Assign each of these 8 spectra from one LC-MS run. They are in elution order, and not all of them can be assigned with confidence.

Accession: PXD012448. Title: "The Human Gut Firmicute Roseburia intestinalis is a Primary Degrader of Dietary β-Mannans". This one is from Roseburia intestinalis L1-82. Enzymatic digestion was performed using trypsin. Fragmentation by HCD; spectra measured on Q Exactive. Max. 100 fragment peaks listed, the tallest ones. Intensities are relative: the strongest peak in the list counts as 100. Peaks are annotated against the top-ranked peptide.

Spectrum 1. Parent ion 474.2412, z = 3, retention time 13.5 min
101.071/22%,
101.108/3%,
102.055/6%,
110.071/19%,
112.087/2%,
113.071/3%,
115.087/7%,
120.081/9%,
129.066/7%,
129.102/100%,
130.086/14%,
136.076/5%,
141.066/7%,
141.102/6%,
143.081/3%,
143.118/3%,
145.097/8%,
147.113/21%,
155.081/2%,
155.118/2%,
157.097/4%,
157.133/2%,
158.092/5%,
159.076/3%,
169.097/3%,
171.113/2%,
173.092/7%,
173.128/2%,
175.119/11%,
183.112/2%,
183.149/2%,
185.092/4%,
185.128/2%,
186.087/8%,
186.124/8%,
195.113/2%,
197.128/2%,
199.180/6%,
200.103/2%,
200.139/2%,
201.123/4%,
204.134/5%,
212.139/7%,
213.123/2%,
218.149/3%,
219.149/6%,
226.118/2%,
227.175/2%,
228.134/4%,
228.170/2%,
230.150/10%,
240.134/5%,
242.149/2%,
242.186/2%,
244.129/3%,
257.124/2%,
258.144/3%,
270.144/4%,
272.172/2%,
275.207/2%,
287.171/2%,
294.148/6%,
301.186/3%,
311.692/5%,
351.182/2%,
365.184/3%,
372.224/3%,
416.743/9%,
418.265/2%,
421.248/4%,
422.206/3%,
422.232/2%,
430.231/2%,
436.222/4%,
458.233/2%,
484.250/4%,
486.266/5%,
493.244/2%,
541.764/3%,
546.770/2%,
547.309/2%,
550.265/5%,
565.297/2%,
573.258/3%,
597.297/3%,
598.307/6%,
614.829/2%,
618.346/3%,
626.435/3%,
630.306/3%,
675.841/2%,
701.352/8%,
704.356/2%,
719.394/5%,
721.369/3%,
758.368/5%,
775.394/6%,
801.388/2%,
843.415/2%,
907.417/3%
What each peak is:
y1 +K: 147.113
y2 +M[Oxidation]: 294.148
y3 +A: 365.184
y4 +A: 436.222
y5 +N: 550.265
y8 +EDI: 907.417
y9 2+ +K[Carbamidomethyl]: 546.770
y10 2+ +T: 597.297
b2 +AG: 129.066
b3 +V: 228.134
b7: 758.368
y1-H2O: 129.102
y1-NH3: 130.086
y2-CH4SO: 230.150
y3-CH4SO: 301.186
y4-CH4SO: 372.224
y5-CH4SO: 486.266
y8-CH4SO: 843.415
y10-CH4SO 2+: 565.297
b9-H2O 2+: 484.250
a2: 101.071
a3: 200.139
imm K: 101.108
imm E: 102.055
Best candidate: AGVTK[Carbamidomethyl]EDINAAM[Oxidation]K (prob. 70%)
Neutral mass: 1419.702 Da

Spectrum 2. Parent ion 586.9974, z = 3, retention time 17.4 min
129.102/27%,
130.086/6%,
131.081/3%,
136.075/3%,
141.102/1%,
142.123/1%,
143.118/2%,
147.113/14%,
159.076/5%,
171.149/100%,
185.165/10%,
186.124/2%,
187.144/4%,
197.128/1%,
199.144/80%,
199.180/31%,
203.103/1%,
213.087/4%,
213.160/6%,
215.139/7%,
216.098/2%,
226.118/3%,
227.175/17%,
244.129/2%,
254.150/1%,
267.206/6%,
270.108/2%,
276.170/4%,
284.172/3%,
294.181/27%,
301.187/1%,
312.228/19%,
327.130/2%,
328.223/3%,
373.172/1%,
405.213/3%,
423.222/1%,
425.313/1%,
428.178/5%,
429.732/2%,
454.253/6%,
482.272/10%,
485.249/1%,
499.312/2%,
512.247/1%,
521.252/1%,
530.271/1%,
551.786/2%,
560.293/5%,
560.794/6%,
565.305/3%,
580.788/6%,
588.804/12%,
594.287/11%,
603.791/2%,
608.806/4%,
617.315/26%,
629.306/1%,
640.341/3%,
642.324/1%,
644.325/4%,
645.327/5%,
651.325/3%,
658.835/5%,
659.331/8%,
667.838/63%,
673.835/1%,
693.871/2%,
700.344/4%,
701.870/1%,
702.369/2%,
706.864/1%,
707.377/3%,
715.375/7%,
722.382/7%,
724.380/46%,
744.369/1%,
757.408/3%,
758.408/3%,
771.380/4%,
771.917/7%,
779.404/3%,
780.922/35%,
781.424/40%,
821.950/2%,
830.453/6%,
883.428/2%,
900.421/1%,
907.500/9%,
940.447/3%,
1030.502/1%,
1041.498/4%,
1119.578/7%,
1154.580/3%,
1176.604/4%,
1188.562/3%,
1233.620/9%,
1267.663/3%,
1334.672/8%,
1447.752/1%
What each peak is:
y1 +K: 147.113
y2 +F: 294.181
y3 +E: 423.222
y5 +GN: 594.287
y6 +K: 722.382
y7 +K[Carbamidomethyl]: 907.500
y7 2+: 454.253
y9 +PD: 1119.578
y9 2+: 560.293
y10 +G: 1176.604
y10 2+: 588.804
y11 +G: 1233.620
y11 2+: 617.315
y12 +T: 1334.672
y12 2+: 667.838
y13 +L: 1447.752
y13 2+: 724.380
y14 2+ +I: 780.922
y15 2+ +V: 830.453
b2 +VV: 199.144
b3 +I: 312.228
b4 +L: 425.313
y1-H2O: 129.102
y1-NH3: 130.086
y2-H2O: 276.170
y3-H2O: 405.213
y11-NH3 2+: 608.806
y12-H2O 2+: 658.835
y12-NH3 2+: 659.331
y13-H2O 2+: 715.375
y14-H2O 2+: 771.917
y15-NH3 2+: 821.950
a2: 171.149
internal-TG-CO: 131.081
internal-TG: 159.076
internal-VI-CO: 185.165
internal-KG: 186.124
internal-LT-CO: 187.144
internal-LT-H2O: 197.128
internal-IL-CO: 199.180
internal-PD: 213.087
internal-VI: 213.160
internal-LT: 215.139
internal-TGG: 216.098
internal-IL: 227.175
internal-GPD: 270.108
internal-GGPD: 327.130
internal-ILT: 328.223
y9 2+ 13C: 560.794
y14 2+ 13C: 781.424
Best candidate: VVILTGGPDK[Carbamidomethyl]KGNEFK (prob. 50%); or VVILTGGPDKK[Carbamidomethyl]GNEFK (prob. 20%)
Same sequence; the site is what is uncertain.
Neutral mass: 1757.970 Da

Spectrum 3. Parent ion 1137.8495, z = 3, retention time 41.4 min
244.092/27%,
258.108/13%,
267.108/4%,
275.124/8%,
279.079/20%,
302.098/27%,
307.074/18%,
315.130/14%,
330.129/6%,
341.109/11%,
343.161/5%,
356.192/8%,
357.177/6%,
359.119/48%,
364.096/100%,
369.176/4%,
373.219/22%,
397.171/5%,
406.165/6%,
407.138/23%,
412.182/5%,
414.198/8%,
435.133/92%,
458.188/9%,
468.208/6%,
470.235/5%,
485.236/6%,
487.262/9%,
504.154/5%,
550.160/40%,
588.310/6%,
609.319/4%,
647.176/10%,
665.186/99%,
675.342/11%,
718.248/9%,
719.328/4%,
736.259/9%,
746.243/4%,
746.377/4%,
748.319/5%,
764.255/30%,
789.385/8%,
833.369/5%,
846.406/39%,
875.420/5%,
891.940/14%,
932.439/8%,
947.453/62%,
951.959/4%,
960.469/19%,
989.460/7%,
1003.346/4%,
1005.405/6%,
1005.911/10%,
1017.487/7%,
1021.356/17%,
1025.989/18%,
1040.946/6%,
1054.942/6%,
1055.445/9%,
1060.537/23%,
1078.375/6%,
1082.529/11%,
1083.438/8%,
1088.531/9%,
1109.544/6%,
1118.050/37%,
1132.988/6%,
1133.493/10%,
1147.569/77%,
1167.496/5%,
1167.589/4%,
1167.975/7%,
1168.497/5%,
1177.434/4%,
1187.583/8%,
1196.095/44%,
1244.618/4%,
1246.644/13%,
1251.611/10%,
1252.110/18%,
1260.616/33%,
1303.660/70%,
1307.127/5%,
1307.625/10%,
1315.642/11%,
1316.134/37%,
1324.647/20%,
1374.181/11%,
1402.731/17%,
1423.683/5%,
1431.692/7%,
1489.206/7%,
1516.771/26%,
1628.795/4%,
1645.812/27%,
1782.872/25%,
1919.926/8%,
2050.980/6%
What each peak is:
y3 +PTR: 373.219
y4 +N: 487.262
y5 +T: 588.310
y6 +S: 675.342
y7 +N: 789.385
y8 +G: 846.406
y9 +T: 947.453
y10 +I: 1060.537
y11 +S: 1147.569
y12 +V: 1246.644
y13 +G: 1303.660
y14 +V: 1402.731
y15 +N: 1516.771
y16 +E: 1645.812
y17 +H: 1782.872
y17 2+: 891.940
y18 +H: 1919.926
y18 2+: 960.469
y19 +M: 2050.980
y19 2+: 1025.989
y20 2+ +I: 1082.529
y21 2+ +A: 1118.050
y22 2+ +V: 1167.589
y23 2+ +G: 1196.095
y24 2+ +E: 1260.616
y25 2+ +Q: 1324.647
y26 2+ +V: 1374.181
y27 2+ +D: 1431.692
y28 2+ +D: 1489.206
b2 +C[Pyro-carbamidomethyl]Y: 307.074
b3 +G: 364.096
b4 +A: 435.133
b5 +D: 550.160
b6 +D: 665.186
b7 +V: 764.255
b9 +QE: 1021.356
b10 +G: 1078.375
b18 2+: 1005.405
b19 2+ +V: 1054.942
b21 2+ +GV: 1132.988
y3-NH3: 356.192
y4-NH3: 470.235
y16-NH3: 1628.795
y18-NH3 2+: 951.959
y21-NH3 2+: 1109.544
y23-NH3 2+: 1187.583
y24-H2O 2+: 1251.611
y24-NH3 2+: 1252.110
y25-H2O 2+: 1315.642
y25-NH3 2+: 1316.134
b6-H2O: 647.176
b7-H2O: 746.243
b9-H2O: 1003.346
b22-H2O 2+: 1167.496
a2: 279.079
a4: 407.138
a7: 736.259
internal-EN: 244.092
internal-QE: 258.108
internal-HE: 267.108
internal-HH: 275.124
internal-ADD: 302.098
internal-QEG: 315.130
internal-DDV: 330.129
internal-DVQ: 343.161
internal-VQE: 357.177
internal-GADD: 359.119
internal-MHH: 406.165
internal-VQEG: 414.198
internal-DDVQ: 458.188
b18 2+ 13C: 1005.911
b19 2+ 13C: 1055.445
b21 2+ 13C: 1133.493
Best candidate: C[Pyro-carbamidomethyl]YGADDVQEGVAIMHHENVGVSITGNSTNPTR (prob. 75%)
Neutral mass: 3410.527 Da

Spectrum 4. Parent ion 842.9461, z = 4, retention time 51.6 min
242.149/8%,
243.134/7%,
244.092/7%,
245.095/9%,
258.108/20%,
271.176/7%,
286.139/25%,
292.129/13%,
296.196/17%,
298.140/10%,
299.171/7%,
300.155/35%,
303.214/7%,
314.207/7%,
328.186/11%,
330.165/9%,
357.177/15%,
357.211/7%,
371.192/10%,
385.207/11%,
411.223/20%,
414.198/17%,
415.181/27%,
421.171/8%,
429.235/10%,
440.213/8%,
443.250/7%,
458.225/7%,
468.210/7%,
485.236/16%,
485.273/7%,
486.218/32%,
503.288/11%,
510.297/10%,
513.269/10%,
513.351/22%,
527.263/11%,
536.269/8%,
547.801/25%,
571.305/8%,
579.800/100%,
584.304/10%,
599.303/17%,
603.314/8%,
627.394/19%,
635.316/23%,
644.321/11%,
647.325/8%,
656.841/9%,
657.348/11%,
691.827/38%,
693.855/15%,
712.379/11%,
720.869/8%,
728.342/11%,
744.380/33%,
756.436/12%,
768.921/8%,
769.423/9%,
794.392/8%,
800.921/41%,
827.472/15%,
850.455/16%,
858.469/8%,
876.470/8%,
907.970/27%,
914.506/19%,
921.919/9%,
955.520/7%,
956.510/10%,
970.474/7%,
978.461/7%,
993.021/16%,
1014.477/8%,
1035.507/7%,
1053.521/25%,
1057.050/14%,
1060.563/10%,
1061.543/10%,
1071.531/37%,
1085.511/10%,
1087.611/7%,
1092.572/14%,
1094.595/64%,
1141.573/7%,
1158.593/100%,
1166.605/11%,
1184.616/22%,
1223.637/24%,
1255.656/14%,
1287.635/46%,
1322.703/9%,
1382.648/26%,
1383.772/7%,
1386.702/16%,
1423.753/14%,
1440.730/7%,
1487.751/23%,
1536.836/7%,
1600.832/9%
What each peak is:
y2 +KR: 303.214
y4 +PL: 513.351
y5 +N: 627.394
y6 +E: 756.436
y7 +A: 827.472
y8 +S: 914.506
y9 +M[Oxidation]: 1061.543
y10 +P: 1158.593
y10 2+: 579.800
y11 +E: 1287.635
y11 2+: 644.321
y12 +V: 1386.702
y12 2+: 693.855
y13 +T: 1487.751
y13 2+: 744.380
y14 +L: 1600.832
y14 2+: 800.921
y15 2+ +V: 850.455
y16 2+ +D: 907.970
y18 2+ +GL: 993.021
y20 2+ +GA: 1057.050
y21 2+ +A: 1092.572
b3 +DLA: 300.155
b4 +D: 415.181
b5 +A: 486.218
b6 +L: 599.303
b7 +E: 728.342
b9 +NK: 970.474
b10 +T: 1071.531
b10 2+: 536.269
b11 +I: 1184.616
b12 +A: 1255.656
b13 2+ +G: 656.841
b15 +AG: 1440.730
b15 2+: 720.869
y10-CH4SO: 1094.595
y10-NH3: 1141.573
y10-CH4SO 2+: 547.801
y11-CH4SO: 1223.637
y11-H2O 2+: 635.316
y12-CH4SO: 1322.703
y13-CH4SO: 1423.753
y13-CH4SO 2+: 712.379
y14-CH4SO: 1536.836
y14-CH4SO 2+: 768.921
y21-CH4SO 2+: 1060.563
b5-H2O: 468.210
b10-H2O: 1053.521
b10-H2O 2+: 527.263
b11-H2O: 1166.605
a5: 458.225
a6: 571.305
internal-IAG: 242.149
internal-LE: 243.134
internal-EN: 244.092
internal-PM[Oxidation]: 245.095
internal-ADA: 258.108
internal-GLD: 286.139
internal-VLT-H2O: 296.196
internal-GAGL: 299.171
internal-VLT: 314.207
internal-LDV: 328.186
internal-TVE: 330.165
internal-LEN: 357.177
internal-LADA: 371.192
internal-GLDV: 385.207
internal-DVLT: 429.235
internal-LTVE: 443.250
internal-LENK: 485.273
b13 2+ 13C: 657.348
y14-CH4SO 2+ 13C: 769.423
Best candidate: DLADALENKTIAGAGLDVLTVEPM[Oxidation]SAENPLKR at M+1 (prob. 99%)
Formula: C144H243N39O51S
Calculated monoisotopic mass: 3366.7341 Da
Cleavages seen: 26 of 31
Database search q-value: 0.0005
Protein: 2-hydroxyacid dehydrogenase (RIL182_03863, A0AAQ2UFW5)
Protein positions: 242-273
Neutral mass: 3367.755 Da (M+1 peak)
Residues whose order the peaks leave open: D1-A3, N8-K9, P29-L30, K31-R32

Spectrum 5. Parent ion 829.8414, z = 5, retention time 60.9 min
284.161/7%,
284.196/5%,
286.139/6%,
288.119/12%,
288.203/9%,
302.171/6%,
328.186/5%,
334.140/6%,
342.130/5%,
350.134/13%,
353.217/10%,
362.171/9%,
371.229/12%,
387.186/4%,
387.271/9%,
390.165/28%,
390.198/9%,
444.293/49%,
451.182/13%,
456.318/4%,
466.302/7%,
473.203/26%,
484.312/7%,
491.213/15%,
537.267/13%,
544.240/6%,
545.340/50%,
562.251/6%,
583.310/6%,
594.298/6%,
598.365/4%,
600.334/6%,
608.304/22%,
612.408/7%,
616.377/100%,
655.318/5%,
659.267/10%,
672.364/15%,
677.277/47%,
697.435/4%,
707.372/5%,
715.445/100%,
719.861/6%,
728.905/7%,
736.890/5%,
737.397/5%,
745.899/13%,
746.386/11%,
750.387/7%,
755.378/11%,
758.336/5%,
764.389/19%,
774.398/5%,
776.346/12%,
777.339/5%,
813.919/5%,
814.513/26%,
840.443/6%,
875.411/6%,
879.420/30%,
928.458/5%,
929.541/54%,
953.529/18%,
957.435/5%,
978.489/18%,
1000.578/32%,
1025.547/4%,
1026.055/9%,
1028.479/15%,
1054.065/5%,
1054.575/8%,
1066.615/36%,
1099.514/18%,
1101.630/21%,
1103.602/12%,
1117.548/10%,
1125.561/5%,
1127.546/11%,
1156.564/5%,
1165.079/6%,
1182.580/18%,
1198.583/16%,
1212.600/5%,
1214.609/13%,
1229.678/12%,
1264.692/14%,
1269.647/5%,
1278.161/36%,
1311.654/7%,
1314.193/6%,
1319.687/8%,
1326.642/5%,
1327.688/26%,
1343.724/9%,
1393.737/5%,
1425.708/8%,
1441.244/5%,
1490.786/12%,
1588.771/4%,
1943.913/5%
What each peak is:
y2 +LR: 288.203
y3 +V: 387.271
y4 +G: 444.293
y5 +T: 545.340
y6 +A: 616.377
y7 +V: 715.445
y8 +V: 814.513
y9 +D: 929.541
y10 +A: 1000.578
y11 +T: 1101.630
y12 +Y: 1264.692
y13 +E: 1393.737
y14 +P: 1490.786
y14 2+: 745.899
b3 +LIG: 284.196
b4 +S: 371.229
b5 +I: 484.312
b6 +K: 612.408
b9 +PDE: 953.529
b10 +I: 1066.615
b11 +Y: 1229.678
b12 +N: 1343.724
b12 2+: 672.364
b13 2+ +L: 728.905
b19 2+: 1025.547
b20 2+ +G: 1054.065
b21 2+ +V: 1103.602
b24 2+ +SFD: 1278.161
b25 2+ +V: 1327.688
y6-H2O: 598.365
y7-H2O: 697.435
y14-H2O 2+: 736.890
b4-H2O: 353.217
b5-H2O: 466.302
b24-NH3 2+: 1269.647
a5: 456.318
internal-ADV: 286.139
internal-TAD: 288.119
internal-PDE: 342.130
internal-SFD: 350.134
internal-FDV: 362.171
internal-TADV: 387.186
internal-PEY: 390.165
internal-YTAD: 451.182
internal-PEYT: 491.213
internal-PEYTA: 562.251
internal-PEYTAD: 677.277
y14-H2O 2+ 13C: 737.397
b19 2+ 13C: 1026.055
b20 2+ 13C: 1054.575
Best candidate: LIGSIKPDEIYNLAAQSHVGVSFDVPEYTADVVATGVLR at M+1 (prob. 99%)
Formula: C187H295N47O59
Calculated monoisotopic mass: 4143.1528 Da
Cleavages seen: 26 of 38
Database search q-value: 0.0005
Protein: GDP-mannose 4,6-dehydratase (gmd, C7G787)
Protein positions: 69-107
Neutral mass: 4144.171 Da (M+1 peak)
Residues whose order the peaks leave open: L1-G3, P7-E9, A14-V19, S22-D24, L38-R39

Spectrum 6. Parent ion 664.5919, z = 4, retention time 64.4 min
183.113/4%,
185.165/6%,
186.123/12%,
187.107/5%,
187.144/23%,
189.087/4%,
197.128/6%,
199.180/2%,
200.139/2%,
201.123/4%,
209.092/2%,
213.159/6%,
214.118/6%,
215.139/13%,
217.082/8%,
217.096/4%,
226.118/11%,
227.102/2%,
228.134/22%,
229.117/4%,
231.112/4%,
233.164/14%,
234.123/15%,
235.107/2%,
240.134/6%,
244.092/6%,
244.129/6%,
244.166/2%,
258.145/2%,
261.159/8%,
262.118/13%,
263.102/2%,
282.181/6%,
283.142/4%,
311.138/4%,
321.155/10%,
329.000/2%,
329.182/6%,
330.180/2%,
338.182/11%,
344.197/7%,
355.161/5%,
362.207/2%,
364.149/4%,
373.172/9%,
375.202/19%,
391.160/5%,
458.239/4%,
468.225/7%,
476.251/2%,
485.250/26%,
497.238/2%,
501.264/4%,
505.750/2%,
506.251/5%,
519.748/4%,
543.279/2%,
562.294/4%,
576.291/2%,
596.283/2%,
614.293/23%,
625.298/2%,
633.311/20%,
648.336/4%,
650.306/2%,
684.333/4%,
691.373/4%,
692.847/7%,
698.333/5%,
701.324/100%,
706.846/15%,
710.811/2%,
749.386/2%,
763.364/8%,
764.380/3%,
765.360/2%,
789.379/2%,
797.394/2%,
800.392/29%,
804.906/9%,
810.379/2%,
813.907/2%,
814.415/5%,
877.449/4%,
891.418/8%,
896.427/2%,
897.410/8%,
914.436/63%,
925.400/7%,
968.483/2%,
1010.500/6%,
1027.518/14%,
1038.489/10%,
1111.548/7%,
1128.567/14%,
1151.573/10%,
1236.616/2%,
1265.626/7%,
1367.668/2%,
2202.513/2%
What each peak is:
y2 +YR: 338.182
y3 +F: 485.250
y4 +E: 614.293
y5 +S: 701.324
y6 +V: 800.392
y7 +N: 914.436
y8 +I: 1027.518
y9 +T: 1128.567
b2 +DK: 244.129
b3 +E: 373.172
b4 +K: 501.264
b5 +F: 648.336
b6 +D: 763.364
b7 +Q: 891.418
b8 +F: 1038.489
b8 2+: 519.748
b9 +I: 1151.573
b9 2+: 576.291
b10 +N: 1265.626
b10 2+: 633.311
b11 2+ +F: 706.846
b13 2+ +LT: 813.907
y2-NH3: 321.155
y3-NH3: 468.225
y4-H2O: 596.283
y7-H2O: 896.427
y7-NH3: 897.410
y8-NH3: 1010.500
y8-NH3 2+: 505.750
y9-NH3: 1111.548
b2-H2O: 226.118
b2-NH3: 227.102
b3-H2O: 355.161
b11-NH3 2+: 698.333
b13-H2O 2+: 804.906
internal-NV-CO: 186.123
internal-VS: 187.107
internal-LT-CO: 187.144
internal-SE-CO: 189.087
internal-LT-H2O: 197.128
internal-IN-CO: 200.139
internal-NV: 214.118
internal-LT: 215.139
internal-SE: 217.082
internal-IN: 228.134
internal-FI-CO: 233.164
internal-NF-CO: 234.123
internal-FD-CO: 235.107
internal-KE-H2O: 240.134
internal-DQ: 244.092
internal-KE: 258.145
internal-FI: 261.159
internal-NF: 262.118
internal-FD: 263.102
internal-FY-CO: 283.142
internal-FY: 311.138
internal-TIN: 329.182
internal-FLT-H2O: 344.197
internal-FLT: 362.207
internal-SEF: 364.149
internal-FIN: 375.202
internal-FDQ: 391.160
internal-NFLT: 476.251
y8-NH3 2+ 13C: 506.251
b13 2+ 13C: 814.415
Best candidate: DKEKFDQFINFLTINVSEFYR at M+2 (prob. 99%)
Formula: C124H181N29O36
Calculated monoisotopic mass: 2652.3224 Da
Cleavages seen: 18 of 20
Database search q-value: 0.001
Protein: protein-glutamate O-methyltransferase (cheR, C7GDH8)
Protein positions: 56-76
Neutral mass: 2654.338 Da (M+2 peak)
Residues whose order the peaks leave open: D1-K2, Y20-R21

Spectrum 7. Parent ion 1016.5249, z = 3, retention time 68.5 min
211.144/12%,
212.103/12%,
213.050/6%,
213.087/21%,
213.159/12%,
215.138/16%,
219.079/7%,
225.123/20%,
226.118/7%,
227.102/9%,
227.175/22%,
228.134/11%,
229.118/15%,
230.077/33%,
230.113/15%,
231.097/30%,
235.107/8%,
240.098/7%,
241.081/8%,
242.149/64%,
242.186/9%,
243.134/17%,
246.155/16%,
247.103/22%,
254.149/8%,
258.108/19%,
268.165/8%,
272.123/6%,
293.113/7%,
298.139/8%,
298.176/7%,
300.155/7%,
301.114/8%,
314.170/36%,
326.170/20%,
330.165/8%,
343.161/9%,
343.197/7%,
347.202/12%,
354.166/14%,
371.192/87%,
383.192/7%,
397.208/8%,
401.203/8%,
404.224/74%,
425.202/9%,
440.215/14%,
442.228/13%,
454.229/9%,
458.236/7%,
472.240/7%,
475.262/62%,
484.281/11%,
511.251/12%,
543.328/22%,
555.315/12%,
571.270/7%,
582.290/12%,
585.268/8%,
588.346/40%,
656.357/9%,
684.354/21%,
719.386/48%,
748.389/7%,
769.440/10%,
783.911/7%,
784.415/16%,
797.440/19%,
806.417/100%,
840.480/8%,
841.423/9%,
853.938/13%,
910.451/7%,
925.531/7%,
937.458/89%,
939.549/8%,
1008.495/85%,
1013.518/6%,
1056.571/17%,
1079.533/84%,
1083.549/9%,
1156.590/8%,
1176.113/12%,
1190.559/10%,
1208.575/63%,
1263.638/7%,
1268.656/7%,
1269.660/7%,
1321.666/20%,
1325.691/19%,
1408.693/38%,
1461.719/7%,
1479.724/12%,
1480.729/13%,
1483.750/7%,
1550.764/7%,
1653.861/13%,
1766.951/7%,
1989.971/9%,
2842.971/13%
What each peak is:
y2 +AR: 246.155
y3 +T: 347.202
y4 +G: 404.224
y5 +A: 475.262
y6 +I: 588.346
y7 +M: 719.386
y8 +S: 806.417
y9 +M: 937.458
y10 +A: 1008.495
y11 +A: 1079.533
y12 +E: 1208.575
y13 +L: 1321.666
y14 +S: 1408.693
y15 +A: 1479.724
y16 +A: 1550.764
y20: 1989.971
b2 +LQ: 242.149
b3 +E: 371.192
b4 +I: 484.281
b5 +A: 555.315
b6 +E: 684.354
b7 +L: 797.440
b8 +K: 925.531
b9 +M: 1056.571
b11 +PD: 1268.656
b13 2+ +LN: 748.389
b14 2+ +A: 783.911
y5-NH3: 458.236
y12-H2O: 1190.559
y15-H2O: 1461.719
b2-NH3: 225.123
b3-NH3: 354.166
b16-H2O 2+: 853.938
a3: 343.197
a6: 656.357
a7: 769.440
internal-AAS-H2O: 212.103
internal-PD: 213.087
internal-EI-CO: 215.138
internal-MS: 219.079
internal-LN: 228.134
internal-DL: 229.118
internal-AAS: 230.113
internal-QE-H2O: 240.098
internal-LK: 242.186
internal-EI: 243.134
internal-QE: 258.108
internal-EAA: 272.123
internal-EIA: 314.170
internal-PDL: 326.170
internal-SLE: 330.165
internal-DLN: 343.161
internal-ASLE: 401.203
internal-PDLN: 440.215
internal-QEIA: 442.228
internal-PDLNA: 511.251
internal-PDLNAA: 582.290
b14 2+ 13C: 784.415
b11 13C: 1269.660
y15 13C: 1480.729
Best candidate: LQEIAELKMPDLNAASLEAAMSMIAGTAR at M+2 (prob. 99%)
Formula: C129H221N35O43S3
Calculated monoisotopic mass: 3044.5345 Da
Cleavages seen: 24 of 28
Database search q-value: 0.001
Protein: Large ribosomal subunit protein uL11 (rplK, C7G6S6)
Protein positions: 105-133
Neutral mass: 3046.553 Da (M+2 peak)
Residues whose order the peaks leave open: L1-Q2, P10-D11, L12-N13, A28-R29

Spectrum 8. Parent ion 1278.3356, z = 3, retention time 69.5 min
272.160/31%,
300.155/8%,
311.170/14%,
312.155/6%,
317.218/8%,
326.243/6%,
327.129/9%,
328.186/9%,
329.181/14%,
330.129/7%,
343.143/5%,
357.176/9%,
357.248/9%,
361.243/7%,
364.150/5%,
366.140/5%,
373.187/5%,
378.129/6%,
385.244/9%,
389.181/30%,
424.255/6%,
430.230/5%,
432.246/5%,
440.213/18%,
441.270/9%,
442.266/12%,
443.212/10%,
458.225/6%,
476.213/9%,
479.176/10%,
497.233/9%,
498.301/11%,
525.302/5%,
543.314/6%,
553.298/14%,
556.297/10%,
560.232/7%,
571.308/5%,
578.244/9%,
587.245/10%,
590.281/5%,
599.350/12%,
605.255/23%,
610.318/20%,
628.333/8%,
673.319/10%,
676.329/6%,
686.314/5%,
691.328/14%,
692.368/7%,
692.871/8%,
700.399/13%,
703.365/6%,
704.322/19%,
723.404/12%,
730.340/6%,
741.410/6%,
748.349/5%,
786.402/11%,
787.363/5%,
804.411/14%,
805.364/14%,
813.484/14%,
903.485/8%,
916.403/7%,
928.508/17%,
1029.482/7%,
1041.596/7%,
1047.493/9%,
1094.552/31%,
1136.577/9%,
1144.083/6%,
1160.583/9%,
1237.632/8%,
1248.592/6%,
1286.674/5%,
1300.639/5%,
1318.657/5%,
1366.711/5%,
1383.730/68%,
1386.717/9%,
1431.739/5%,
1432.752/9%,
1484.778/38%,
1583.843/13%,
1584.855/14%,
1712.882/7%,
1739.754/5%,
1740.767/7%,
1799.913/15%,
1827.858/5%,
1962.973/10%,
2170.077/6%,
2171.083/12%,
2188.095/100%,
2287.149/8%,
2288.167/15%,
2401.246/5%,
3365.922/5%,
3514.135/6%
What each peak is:
y3 +LTK: 361.243
y4 +H: 498.301
y5 +T: 599.350
y6 +T: 700.399
y7 +L: 813.484
y8 +D: 928.508
y9 +I: 1041.596
y11 +NM: 1286.674
y12 +P: 1383.730
y12 2+: 692.368
y13 +T: 1484.778
y14 +V: 1583.843
y15 +E: 1712.882
y16 +S: 1799.913
y17 +Y: 1962.973
y19 +PQ: 2188.095
y19 2+: 1094.552
y20 +V: 2287.149
y20 2+: 1144.083
b3 +GTI: 272.160
b4 +I: 385.244
b5 +G: 442.266
b6 +E: 571.308
b7 +G: 628.333
b8 +I: 741.410
b13: 1318.657
b14 +L: 1431.739
y12-NH3: 1366.711
y19-H2O: 2170.077
y19-NH3: 2171.083
b5-H2O: 424.255
b6-H2O: 553.298
b7-H2O: 610.318
b8-H2O: 723.404
b13-H2O: 1300.639
a4: 357.248
a6: 543.314
internal-IGE: 300.155
internal-VLL: 326.243
internal-DVL: 328.186
internal-DDV: 330.129
internal-PNM: 343.143
internal-IGEG: 357.176
internal-TFD: 364.150
internal-FDD: 378.129
internal-PQY: 389.181
internal-DVLL: 441.270
internal-DDVL: 443.212
internal-PQYS: 476.213
internal-TFDD: 479.176
internal-PQYSE: 605.255
internal-PQYSEV: 704.322
y12 2+ 13C: 692.871
b14 13C: 1432.752
y14 13C: 1584.855
y20 13C: 2288.167
Best candidate: GTIIGEGITFDDVLLVPQYSEVTPNMIDLTTHLTK at M+2 (prob. 99%)
Formula: C172H276N40O56S
Calculated monoisotopic mass: 3829.9700 Da
Cleavages seen: 24 of 34
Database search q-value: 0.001
Protein: Inosine-5'-monophosphate dehydrogenase (guaB, C7GAD8)
Protein positions: 2-36
Neutral mass: 3831.985 Da (M+2 peak)
Residues whose order the peaks leave open: G1-I3, T9-V13, P17-Q18, N25-M26, L33-K35